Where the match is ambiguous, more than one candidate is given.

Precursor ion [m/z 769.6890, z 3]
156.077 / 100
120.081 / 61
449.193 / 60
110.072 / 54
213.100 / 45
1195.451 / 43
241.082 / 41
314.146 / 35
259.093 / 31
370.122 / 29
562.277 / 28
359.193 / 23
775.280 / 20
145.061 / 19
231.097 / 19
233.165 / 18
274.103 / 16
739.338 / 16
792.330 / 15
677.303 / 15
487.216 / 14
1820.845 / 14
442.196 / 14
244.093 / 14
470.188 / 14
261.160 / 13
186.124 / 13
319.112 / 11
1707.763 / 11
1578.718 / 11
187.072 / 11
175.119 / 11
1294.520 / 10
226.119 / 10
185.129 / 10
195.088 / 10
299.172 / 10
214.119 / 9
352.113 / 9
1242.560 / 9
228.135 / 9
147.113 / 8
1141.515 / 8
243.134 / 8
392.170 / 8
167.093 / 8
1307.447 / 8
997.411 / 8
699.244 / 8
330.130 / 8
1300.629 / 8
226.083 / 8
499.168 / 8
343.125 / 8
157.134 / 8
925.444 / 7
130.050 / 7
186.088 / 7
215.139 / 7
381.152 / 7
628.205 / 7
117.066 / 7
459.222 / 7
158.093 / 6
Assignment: SGENVIEYDVSRPDDGFITGH, firm
PTMs: none; Elemental formula: C99H147N27O37; Calculated monoisotopic mass: 2306.0451 Da; Precursor error: +0.0 ppm; Share of listed intensity explained: 40%; Backbone bonds with an ion: 10 of 20; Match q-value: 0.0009
Interpreted peaks:
156.077: y1+
213.100: y2+
314.146: y3+
214.119: y4++
1300.629: y12+
1578.718: y14+
1707.763: y15+
1820.845: y16+
145.061: b2+
274.103: b3+
487.216: b5+
195.088: y2-H2O+
470.188: b5-NH3+
117.066: a2+
459.222: a5+
110.072: H immonium
120.081: F immonium

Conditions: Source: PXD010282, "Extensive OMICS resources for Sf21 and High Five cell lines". The study covers Spodoptera frugiperda and Trichoplusia ni. Recorded for this sample: strain: Sf21; material: cells; extract: tryptic peptides, high pH reversed-phase prefractionated; method: MaxQuant Andromeda peak list, HCD FTMS. Digest: trypsin. Note that fragments of known charge are reported as if singly charged.